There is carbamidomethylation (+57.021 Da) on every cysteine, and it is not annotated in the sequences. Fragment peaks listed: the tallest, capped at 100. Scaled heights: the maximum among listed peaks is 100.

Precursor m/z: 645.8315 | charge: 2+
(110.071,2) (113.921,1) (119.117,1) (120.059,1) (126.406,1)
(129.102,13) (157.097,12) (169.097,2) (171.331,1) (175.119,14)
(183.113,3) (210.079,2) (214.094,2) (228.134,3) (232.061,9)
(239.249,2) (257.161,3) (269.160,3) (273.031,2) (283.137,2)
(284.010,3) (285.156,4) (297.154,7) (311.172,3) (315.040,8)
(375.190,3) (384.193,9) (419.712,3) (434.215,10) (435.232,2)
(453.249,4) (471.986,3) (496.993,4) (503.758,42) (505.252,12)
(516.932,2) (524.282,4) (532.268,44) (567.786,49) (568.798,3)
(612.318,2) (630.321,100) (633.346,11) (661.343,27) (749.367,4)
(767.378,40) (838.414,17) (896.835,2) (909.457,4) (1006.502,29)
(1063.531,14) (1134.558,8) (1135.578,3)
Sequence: GVAGPAAHPGVSDR
Match confidence: secure, 99%
Molecular formula: C54H87N19O18 | Calculated mass: 1289.6476 Da | Precursor mass error: +0.6 ppm | Share of listed intensity explained: 85% | Bond coverage: 8 of 13 | Species: Homo sapiens | Neutral mass: 1289.648 Da
Interpreted peaks: 110.071 [Imm-H]; 129.102 [a2+]; 157.097 [b2+]; 169.097 [int. PA]; 175.119 [y1+]; 228.134 [b3+]; 257.161 [a4+]; 285.156 [b4+]; 297.154 [int. AGPA]; 375.190 [y7-H2O++]; 384.193 [y7++]; 419.712 [y8++]; 435.232 [b6-H2O+]; 453.249 [b6+]; 503.758 [y10++]; 524.282 [b7+]; 532.268 [y11++]; 567.786 [y12++]; 630.321 [y6+]; 633.346 [a8+]; 661.343 [b8+]; 749.367 [y7-H2O+]; 767.378 [y7+]; 838.414 [y8+]; 909.457 [y9+]; 1006.502 [y10+]; 1063.531 [y11+]; 1134.558 [y12+]

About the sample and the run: This one is from Homo sapiens. Precursor fragmentation: HCD.